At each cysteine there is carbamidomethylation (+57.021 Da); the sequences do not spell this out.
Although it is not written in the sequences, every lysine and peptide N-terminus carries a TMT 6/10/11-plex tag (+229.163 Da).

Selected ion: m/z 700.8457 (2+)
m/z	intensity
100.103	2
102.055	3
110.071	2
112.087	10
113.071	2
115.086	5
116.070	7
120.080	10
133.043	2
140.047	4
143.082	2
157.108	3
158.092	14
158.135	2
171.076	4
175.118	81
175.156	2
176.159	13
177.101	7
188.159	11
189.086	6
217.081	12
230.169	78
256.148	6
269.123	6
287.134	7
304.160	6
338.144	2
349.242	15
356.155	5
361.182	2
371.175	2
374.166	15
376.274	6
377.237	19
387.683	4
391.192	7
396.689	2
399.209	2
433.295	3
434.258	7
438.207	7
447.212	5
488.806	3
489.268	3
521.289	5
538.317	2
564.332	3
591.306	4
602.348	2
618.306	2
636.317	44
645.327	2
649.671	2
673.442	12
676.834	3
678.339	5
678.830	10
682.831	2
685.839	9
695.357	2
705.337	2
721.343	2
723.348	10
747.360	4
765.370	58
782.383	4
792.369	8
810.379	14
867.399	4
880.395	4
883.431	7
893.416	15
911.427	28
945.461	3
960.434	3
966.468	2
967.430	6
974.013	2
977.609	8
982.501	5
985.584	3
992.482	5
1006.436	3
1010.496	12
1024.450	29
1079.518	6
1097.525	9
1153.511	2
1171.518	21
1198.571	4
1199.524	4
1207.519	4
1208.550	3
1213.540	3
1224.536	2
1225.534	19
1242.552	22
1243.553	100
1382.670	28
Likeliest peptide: FGSDSSTVSER, probability 99%
Modifications: only the fixed ones; Elemental formula: C55[13C]4H94N15[15N]O23; Precursor error: -1.0 ppm; Share of listed intensity explained: 60%; Backbone bonds with an ion: 10 of 10; Source protein: PH domain-containing protein (NEMVEDRAFT_v1g200567, A7RQF1); Organism: Nematostella vectensis; Residues the ladder does not order: none
Peak labels:
102.055 → immonium E
112.087 → immonium R-NH3
120.080 → immonium F
157.108 → y1-H2O
158.092 → y1-NH3
171.076 → int. ST-H2O
175.118 → y1
189.086 → int. ST
217.081 → int. SE
230.169 → tag ion
287.134 → y2-NH3
304.160 → y2
349.242 → a1
374.166 → y3-NH3
377.237 → b1
391.192 → y3
434.258 → b2
521.289 → b3
591.306 → y5
618.306 → b4-H2O
636.317 → b4
678.339 → y6
695.357 → a5
705.337 → b5-H2O
723.348 → b5
747.360 → y7-H2O
765.370 → y7
782.383 → a6
792.369 → b6-H2O
810.379 → b6
880.395 → y8
883.431 → a7
893.416 → b7-H2O
911.427 → b7
967.430 → y9
982.501 → a8
992.482 → b8-H2O
1006.436 → y10-H2O
1010.496 → b8
1024.450 → y10
1079.518 → b9-H2O
1097.525 → b9
1208.550 → b10-H2O

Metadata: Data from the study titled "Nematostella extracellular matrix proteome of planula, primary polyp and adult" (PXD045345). Material from Nematostella vectensis was analysed. Experimental condition: material: decellularized mesoglea (extracellular matrix). Peptides were generated by digestion with trypsin. Note that the instrument was Q Exactive.